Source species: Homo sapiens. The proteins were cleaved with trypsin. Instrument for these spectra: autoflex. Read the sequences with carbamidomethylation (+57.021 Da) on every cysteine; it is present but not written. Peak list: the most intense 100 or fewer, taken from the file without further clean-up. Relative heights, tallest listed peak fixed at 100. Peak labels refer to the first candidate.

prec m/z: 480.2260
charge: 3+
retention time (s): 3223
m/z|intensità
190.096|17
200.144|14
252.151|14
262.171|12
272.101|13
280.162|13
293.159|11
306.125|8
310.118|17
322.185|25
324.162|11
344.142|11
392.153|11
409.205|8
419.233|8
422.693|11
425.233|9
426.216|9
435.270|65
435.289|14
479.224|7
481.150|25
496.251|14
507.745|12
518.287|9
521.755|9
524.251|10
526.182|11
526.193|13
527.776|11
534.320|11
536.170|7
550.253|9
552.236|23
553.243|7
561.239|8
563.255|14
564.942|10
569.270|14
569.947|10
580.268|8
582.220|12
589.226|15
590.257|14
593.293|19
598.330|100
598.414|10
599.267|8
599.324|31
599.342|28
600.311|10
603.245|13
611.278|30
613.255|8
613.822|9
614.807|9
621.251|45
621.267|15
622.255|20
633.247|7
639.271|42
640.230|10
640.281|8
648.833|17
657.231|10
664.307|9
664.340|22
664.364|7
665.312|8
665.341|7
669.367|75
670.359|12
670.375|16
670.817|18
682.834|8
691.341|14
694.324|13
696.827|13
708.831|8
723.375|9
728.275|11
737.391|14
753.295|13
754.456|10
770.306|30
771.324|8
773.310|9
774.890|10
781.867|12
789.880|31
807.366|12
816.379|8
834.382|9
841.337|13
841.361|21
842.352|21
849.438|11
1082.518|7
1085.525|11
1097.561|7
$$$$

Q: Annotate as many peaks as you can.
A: {"322.185": "y2 +FR", "435.270": "y3 +L", "598.330": "y4 +Y", "669.367": "y5 +A", "552.236": "b5", "639.271": "b6 +S", "770.306": "b7 +M", "841.337": "b8 +A", "621.267": "b6-18", "550.253": "b10-18^2", "611.278": "a6", "553.243": "b5 M+1", "670.375": "y5 M+1"}

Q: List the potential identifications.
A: IHN[Deamidated]GESMAYLFR - strong